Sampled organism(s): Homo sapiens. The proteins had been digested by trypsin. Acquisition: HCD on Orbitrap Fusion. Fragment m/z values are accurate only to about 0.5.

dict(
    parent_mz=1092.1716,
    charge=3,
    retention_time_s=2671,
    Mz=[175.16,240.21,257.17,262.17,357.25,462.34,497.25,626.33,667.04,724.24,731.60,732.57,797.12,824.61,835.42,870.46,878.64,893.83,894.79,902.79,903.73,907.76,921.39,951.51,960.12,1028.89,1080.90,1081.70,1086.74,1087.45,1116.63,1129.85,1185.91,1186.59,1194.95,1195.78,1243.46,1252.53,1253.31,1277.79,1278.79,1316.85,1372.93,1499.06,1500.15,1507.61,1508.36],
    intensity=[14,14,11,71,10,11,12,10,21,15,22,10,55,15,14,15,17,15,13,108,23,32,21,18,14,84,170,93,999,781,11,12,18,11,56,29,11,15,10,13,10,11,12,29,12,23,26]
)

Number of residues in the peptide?
29 residues.

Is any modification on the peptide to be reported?
No reportable modification.

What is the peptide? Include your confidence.
QQQEEEDLNLEDRGEETVLGGGTREAESR, probability 0.99

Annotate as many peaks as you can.
y2 (262.17) | y13++ (667.04) | y14++ (731.60) | y22+++ (797.12) | y17++ (902.79) | b15++ (907.76) | y25+++ (921.39) | y20++ (1080.90) | y22++ (1194.95) | b27++ (1507.61)